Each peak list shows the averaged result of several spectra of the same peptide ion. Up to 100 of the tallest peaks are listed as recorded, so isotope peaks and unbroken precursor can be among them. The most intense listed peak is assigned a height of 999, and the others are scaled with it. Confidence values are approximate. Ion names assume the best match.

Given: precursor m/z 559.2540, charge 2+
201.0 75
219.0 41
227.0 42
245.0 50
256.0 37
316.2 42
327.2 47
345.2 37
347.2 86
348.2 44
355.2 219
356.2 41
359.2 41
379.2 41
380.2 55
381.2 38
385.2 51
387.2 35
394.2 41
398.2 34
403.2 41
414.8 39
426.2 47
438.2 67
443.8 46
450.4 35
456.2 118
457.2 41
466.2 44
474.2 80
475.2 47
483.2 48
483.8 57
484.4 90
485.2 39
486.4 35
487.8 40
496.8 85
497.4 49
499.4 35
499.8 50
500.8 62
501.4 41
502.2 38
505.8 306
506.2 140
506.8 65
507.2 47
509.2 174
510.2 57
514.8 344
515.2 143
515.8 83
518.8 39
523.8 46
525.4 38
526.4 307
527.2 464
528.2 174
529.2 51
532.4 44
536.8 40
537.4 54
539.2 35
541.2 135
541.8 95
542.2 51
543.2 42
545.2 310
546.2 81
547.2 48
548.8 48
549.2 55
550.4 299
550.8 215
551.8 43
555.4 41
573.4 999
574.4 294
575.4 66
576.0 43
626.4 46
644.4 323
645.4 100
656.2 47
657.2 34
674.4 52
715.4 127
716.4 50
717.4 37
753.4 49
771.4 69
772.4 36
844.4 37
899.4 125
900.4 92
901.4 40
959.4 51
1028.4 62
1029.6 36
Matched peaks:
* 347.2 = y(3)
* 573.4 = y(5)
* 644.4 = y(6)
* 715.4 = y(7)
* 844.4 = y(8)
* 959.4 = y(9)
* 403.2 = b(4)
* 474.2 = b(5)
* 545.2 = b(6)
* 771.4 = b(8)
* 899.4 = b(9)
* 1028.4 = b(10)
* 514.8 = b(10)^2
* 626.4 = y(6)-H2O
* 385.2 = b(4)-H2O
* 456.2 = b(5)-H2O
* 527.2 = b(6)-H2O
* 753.4 = b(8)-H2O
* 550.4 = precursor-H2O^2
* 457.2 = b(5)-H2O iso1
* 528.2 = b(6)-H2O iso1
* 546.2 = b(6) iso1
* 574.4 = y(5) iso1
* 645.4 = y(6) iso1
* 716.4 = y(7) iso1
* 772.4 = b(8) iso1
* 900.4 = b(9) iso1
* 1029.6 = b(10) iso1
Call: GTDEAAPEKEA
ID confidence: 0.99
Modified residues: none
Matched intensity: 49%
Bonds covered: 8 of 10
Protein: Small ribosomal subunit protein eS25 (rps25, Q6PBI5)
Residues: 114-124
Stretches of unproven order: G1-T2, P7-E8

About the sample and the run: The sample was sourced from Danio rerio. The data were collected using CID fragmentation. Expect fragment mass errors of up to 0.5 m/z.